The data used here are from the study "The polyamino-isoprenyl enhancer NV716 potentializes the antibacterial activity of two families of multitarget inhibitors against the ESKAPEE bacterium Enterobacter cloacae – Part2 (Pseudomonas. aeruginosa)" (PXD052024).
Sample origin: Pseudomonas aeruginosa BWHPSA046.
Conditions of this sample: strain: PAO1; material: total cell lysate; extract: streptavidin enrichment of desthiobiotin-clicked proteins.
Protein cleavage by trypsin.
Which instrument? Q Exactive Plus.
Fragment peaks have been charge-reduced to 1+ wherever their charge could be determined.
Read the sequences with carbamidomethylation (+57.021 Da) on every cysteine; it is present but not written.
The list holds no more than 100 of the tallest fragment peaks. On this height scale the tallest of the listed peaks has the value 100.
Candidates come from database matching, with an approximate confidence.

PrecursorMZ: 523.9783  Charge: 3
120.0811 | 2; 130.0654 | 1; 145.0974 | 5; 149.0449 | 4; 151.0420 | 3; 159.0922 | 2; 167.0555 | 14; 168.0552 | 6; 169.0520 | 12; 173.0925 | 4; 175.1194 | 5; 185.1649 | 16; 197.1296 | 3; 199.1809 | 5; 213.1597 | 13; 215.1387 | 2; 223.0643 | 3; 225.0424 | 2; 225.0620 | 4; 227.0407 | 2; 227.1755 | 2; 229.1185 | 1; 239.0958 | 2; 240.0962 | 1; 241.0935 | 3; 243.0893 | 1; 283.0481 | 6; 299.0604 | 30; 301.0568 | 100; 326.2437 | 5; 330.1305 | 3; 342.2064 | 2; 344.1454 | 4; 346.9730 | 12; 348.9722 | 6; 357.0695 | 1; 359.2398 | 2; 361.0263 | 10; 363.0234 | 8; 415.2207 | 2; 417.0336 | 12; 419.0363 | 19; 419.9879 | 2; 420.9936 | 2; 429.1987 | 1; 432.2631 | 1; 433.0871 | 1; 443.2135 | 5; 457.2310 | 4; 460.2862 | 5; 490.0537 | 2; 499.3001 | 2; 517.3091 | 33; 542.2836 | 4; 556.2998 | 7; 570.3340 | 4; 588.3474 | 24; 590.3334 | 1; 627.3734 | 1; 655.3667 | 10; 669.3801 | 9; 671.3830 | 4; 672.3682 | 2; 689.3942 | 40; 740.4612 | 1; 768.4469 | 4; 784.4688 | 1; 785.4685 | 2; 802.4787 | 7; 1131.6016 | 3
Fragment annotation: 175.1194 y1 +R, 359.2398 y3 +AI, 460.2862 y4 +T, 517.3091 y5 +G, 588.3474 y6 +A, 689.3942 y7 +T, 802.4787 y8 +I, 1131.6016 y11 +DDV, 213.1597 b2 +VL, 326.2437 b3 +I, 669.3801 b6 +IDD, 768.4469 b7 +V, 499.3001 y5-H2O, 570.3340 y6-H2O, 671.3830 y7-H2O, 672.3682 y7-NH3, 784.4688 y8-H2O, 185.1649 a2, 785.4685 precursor++, 330.1305 int(DDV), 344.1454 int(IDD), 443.2135 int(IDDV), 457.2310 int(IIDD)
Best match: VLIIDDVITAGTAIR
P(correct): 99%
Modifications: none | Share of listed intensity explained: 38% | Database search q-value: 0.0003 | From protein: Orotate phosphoribosyltransferase (pyrE, P50587) | Protein positions: 120-134 | Protein's organism: Pseudomonas aeruginosa | Residues whose order the peaks leave open: V1-L2, A13-I14